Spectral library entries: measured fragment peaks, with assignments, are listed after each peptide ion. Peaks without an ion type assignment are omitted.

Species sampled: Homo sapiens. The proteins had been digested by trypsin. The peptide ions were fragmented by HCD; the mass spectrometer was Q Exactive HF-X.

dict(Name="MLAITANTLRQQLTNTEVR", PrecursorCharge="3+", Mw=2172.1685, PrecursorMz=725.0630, productMz=[157.13,175.12,185.13,187.14,197.13,215.14,217.14,245.13,274.19,298.21,316.17,485.28,618.32,679.37,702.33,719.37,729.90,778.41,786.92,822.44,832.44,864.46,872.97,921.00,929.51,943.49,956.51,965.03,1021.57], relInt=[142,344,100,34,35,52,825,460,105,32,526,101,45,44,53,106,36,50,204,337,54,94,999,48,419,29,86,987,128], ann=["LA-CO internal","y1","LA internal","IT-CO internal","IT-H2O internal","IT internal","a2","b2","y2","LAI internal","b3","NTLR internal","y5","y11++","y6-NH3","y6","y12++","y13-NH3++","y13++","y14++","y7","y15-NH3++","y15++","y16-NH3++","b9","y8-NH3","y17-NH3++","y17++","y18++"])
Confidence: 0.99

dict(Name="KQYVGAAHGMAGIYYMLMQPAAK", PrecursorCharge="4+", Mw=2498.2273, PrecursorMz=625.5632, productMz=[200.14,201.12,218.15,228.13,240.13,260.10,272.17,368.23,386.24,456.73,497.27,514.30,522.25,557.77,586.28,642.83,645.34,720.35,724.36,758.42,805.89,871.41,871.91,889.46,1052.51], relInt=[84,285,231,111,185,120,74,99,999,104,268,160,80,133,747,807,755,88,928,635,360,64,118,343,92], ann=["y2-H2O","y2-NH3","y2","VGA internal","b2-NH3","GMA internal","y3-NH3","y4-H2O","y4","b9++","y5-NH3","y5","b10++","b11++","b12++","b13++","y6","y13-NH3++","b14++","y7","b15++","b16++","b16++ iso1","y8","y9"])
Confidence: 0.99

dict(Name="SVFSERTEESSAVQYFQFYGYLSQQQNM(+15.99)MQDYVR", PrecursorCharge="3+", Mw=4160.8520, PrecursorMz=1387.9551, productMz=[311.14,384.15,420.22,437.25,439.20,552.28,567.26,586.27,646.79,680.34,696.32,705.33,706.34,769.35,772.34,807.38,811.38,842.38,850.89,851.38,924.41,936.44,958.41,988.46,1008.45,1053.47,1061.99,1062.48,1065.48,1072.46,1136.52,1152.49,1200.51,1239.56,1310.57,1328.57,1381.65,1392.62,1393.61,1409.65,1479.66,1526.61,1537.70,1543.65,1593.72,1656.75,1700.77,1819.79,1847.82,1859.81,1876.83,1975.90,2039.87,2122.96,2186.94], relInt=[128,166,120,581,301,716,103,97,203,482,114,143,146,185,194,119,423,129,153,261,98,162,228,138,259,154,200,284,370,555,130,227,530,161,589,524,204,130,135,999,440,201,822,921,177,393,530,276,343,127,478,407,208,190,108], ann=["YF internal","YGY internal","y3-NH3","y3","QYF internal","y4","QYFQ internal","YFQF internal","b12-H2O++","y5","b13-H2O++","b13++","b6","b14++","y12++","b7","y6","b15-NH3++","b15++","b15++ iso1","b16++","b8","y7","b17++","y8-CH4SO","b18-NH3++","b18++","b18++ iso1","b9","y8","y9-CH4SO","b10","y9","b11","b12","y10","a13","b13-NH3","b13-NH3 iso1","b13","y12-CH4SO","y12-NH3","b14","y12","b27-H2O++","y13","b15","y14","b16","y15-NH3","y15","b17","y16","b18","y17"])
Confidence: 0.95